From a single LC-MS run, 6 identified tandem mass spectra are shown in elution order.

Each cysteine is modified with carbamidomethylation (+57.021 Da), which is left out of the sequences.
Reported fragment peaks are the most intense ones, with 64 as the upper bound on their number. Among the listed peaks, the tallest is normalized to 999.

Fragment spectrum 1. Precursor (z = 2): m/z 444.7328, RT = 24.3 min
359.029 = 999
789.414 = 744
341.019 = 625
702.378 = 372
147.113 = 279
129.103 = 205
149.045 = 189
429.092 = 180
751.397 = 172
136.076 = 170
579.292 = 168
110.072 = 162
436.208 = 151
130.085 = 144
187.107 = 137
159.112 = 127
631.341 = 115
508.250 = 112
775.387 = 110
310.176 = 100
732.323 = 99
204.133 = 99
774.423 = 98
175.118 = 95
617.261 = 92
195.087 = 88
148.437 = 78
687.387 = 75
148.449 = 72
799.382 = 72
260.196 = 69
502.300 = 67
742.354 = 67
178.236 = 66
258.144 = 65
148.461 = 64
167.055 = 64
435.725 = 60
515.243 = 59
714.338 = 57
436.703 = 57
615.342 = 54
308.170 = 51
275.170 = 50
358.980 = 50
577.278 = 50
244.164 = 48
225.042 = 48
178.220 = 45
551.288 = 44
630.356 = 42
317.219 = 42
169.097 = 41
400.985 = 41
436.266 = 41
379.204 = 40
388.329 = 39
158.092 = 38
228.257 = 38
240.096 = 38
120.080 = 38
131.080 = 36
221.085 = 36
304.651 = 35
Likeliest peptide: HGLAEAYK
Reliability: 99%
Assigned peaks: y1 at 147.11, y1-H2O at 129.10, y7 at 751.40, imm. Y at 136.08, b6 at 579.29, imm. H at 110.07, y1-NH3 at 130.09, b5 at 508.25, y2 at 310.18, b2 at 195.09, b7 at 742.35, parent-H2O++ at 435.73, b3 at 308.17, a6 at 551.29, b4 at 379.20
Apparently also in the isolation window: VSAENLQK, 2+, precursor 444.74. Ions: b2 at 187.11, b3 at 258.14, y2 at 275.17, y4 at 502.30, y5 at 631.34, y6 at 702.38, y7 at 789.41

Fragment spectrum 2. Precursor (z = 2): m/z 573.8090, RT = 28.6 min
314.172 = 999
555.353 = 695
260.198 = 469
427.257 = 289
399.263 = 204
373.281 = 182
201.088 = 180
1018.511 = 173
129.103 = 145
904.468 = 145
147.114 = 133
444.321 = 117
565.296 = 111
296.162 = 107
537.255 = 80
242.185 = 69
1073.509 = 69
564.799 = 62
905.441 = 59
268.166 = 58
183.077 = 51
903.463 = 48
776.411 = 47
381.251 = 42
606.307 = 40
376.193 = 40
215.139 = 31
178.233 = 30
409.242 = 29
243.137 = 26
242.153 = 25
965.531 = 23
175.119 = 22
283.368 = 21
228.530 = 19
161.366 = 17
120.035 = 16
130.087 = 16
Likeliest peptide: KNGAGLMVNSR
Reliability: 90%
Assigned peaks: y10 at 1018.51, y9 at 904.47, parent-NH3++ at 565.30, parent-H2O++ at 564.80, y7 at 776.41, y5 at 606.31, y3 at 376.19, y1 at 175.12

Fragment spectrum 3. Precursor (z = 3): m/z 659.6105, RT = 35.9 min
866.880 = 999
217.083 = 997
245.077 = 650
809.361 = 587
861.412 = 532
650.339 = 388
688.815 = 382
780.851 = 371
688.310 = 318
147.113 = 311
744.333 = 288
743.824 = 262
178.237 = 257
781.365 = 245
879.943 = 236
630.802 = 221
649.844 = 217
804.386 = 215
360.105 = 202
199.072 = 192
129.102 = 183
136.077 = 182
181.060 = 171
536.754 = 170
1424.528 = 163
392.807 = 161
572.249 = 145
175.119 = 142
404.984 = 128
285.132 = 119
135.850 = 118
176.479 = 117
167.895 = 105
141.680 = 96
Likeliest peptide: DEDGGQDGDQVGHEDLYK
Reliability: 90%
Assigned peaks: y16++ at 866.88, a2 at 217.08, b2 at 245.08, y15++ at 809.36, y7 at 861.41, y12++ iso1 at 688.82, y14++ at 780.85, y12++ at 688.31, y1 at 147.11, y13-NH3++ at 743.82, y11++ at 630.80, y6 at 804.39, b3 at 360.11, y1-H2O at 129.10, imm. Y at 136.08

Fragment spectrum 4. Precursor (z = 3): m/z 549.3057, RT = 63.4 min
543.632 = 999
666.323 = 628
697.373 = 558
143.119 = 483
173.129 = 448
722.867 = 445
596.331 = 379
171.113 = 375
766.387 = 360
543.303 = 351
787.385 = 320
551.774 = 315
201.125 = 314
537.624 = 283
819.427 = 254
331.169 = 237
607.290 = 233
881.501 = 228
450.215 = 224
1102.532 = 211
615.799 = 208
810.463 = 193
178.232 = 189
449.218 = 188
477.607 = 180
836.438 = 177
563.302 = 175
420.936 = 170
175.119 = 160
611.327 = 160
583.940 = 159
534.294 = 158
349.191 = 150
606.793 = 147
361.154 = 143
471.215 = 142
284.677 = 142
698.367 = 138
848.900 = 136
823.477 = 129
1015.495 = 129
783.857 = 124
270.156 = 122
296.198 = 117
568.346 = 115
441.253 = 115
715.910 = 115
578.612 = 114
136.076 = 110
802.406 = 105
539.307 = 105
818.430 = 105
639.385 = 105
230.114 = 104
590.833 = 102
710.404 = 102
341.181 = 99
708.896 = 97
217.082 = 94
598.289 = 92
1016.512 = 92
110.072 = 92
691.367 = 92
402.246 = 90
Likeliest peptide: QSHLLWALTGHVQR
Reliability: 99%
Assigned peaks: parent-NH3+++ at 543.63, y6 at 697.37, y5 at 596.33, parent-H2O+++ at 543.30, b7-NH3 at 819.43, y8 at 881.50, y7 at 810.46, b4-NH3 at 449.22, y12+++ at 477.61, b7 at 836.44, y1 at 175.12, y9++ at 534.29, y6++ at 349.19, y4++ at 270.16, y8++ at 441.25, y12++ at 715.91, y4 at 539.31, b7-H2O at 818.43, y10++ at 590.83, imm. H at 110.07, y3 at 402.25

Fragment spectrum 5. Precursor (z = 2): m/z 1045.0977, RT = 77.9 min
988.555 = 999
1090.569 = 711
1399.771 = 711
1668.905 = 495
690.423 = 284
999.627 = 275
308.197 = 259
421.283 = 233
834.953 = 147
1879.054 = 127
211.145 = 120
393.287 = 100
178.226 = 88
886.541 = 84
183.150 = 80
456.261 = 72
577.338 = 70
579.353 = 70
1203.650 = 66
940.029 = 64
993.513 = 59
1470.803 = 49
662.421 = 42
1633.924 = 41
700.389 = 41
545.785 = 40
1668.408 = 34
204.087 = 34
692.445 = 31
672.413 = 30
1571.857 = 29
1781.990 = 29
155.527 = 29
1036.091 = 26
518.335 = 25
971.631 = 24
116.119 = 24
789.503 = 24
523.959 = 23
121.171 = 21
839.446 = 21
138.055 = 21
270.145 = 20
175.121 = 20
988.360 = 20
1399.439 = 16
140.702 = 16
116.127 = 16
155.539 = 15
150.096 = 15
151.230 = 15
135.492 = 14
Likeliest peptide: LPPLPTAPVLPPGPSAQPPSR
Reliability: 99%
Assigned peaks: y20++ at 988.56, y11 at 1090.57, y14 at 1399.77, y17 at 1668.91, b7 at 690.42, b10 at 999.63, b3 at 308.20, b4 at 421.28, y17++ at 834.95, y19 at 1879.05, b2 at 211.15, a4 at 393.29, b9 at 886.54, a2 at 183.15, y4 at 456.26, internal PPLPTA at 577.34, internal PTAPVL at 579.35, y12 at 1203.65, y19++ at 940.03, y10 at 993.51, y15 at 1470.80, a7 at 662.42, b17 at 1633.92, y14++ at 700.39, y11++ at 545.79, b7-H2O at 672.41, y16 at 1571.86, y18 at 1781.99, parent-H2O++ at 1036.09, b5 at 518.34, a10 at 971.63, y8 at 839.45, internal PTA at 270.15, y1 at 175.12

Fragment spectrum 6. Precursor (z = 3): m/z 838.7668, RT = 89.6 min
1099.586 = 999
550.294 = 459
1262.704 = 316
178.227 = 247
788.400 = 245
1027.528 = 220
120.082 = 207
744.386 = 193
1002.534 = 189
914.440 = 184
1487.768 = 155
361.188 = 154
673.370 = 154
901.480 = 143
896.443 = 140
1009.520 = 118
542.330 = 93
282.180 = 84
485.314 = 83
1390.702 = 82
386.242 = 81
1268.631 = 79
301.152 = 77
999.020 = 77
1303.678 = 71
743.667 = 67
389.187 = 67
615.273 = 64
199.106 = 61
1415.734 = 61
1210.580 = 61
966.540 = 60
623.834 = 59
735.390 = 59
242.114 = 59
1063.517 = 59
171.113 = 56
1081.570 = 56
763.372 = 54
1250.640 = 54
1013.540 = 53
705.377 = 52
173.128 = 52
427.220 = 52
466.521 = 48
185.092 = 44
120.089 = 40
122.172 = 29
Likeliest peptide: LSVLEEDQLPSGFPTIDMGPQLK
Reliability: 99%
Assigned peaks: y10 at 1099.59, y10++ at 550.29, y7 at 788.40, b9 at 1027.53, imm. F at 120.08, y14++ at 744.39, y9 at 1002.53, b8 at 914.44, y14 at 1487.77, y6 at 673.37, y8 at 901.48, b8-H2O at 896.44, b9-H2O at 1009.52, y5 at 542.33, b3-H2O at 282.18, y4 at 485.31, y13 at 1390.70, b12 at 1268.63, y12 at 1303.68, internal PT at 199.11, y11++ at 623.83, y14-H2O++ at 735.39, internal PSG at 242.11, internal PT-CO at 171.11, y10-H2O at 1081.57, b12-H2O at 1250.64, a2 at 173.13, internal PTID at 427.22, internal PS at 185.09

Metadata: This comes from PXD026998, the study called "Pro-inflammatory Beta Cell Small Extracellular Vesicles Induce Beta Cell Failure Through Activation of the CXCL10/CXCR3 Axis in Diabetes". Organism(s): Mus musculus. The sample: strain: MIN6; material: small extracellular vesicles from beta cells. Proteolysis was carried out with trypsin. Mass spectrometer: Orbitrap Fusion Lumos. Fragmentation method: HCD.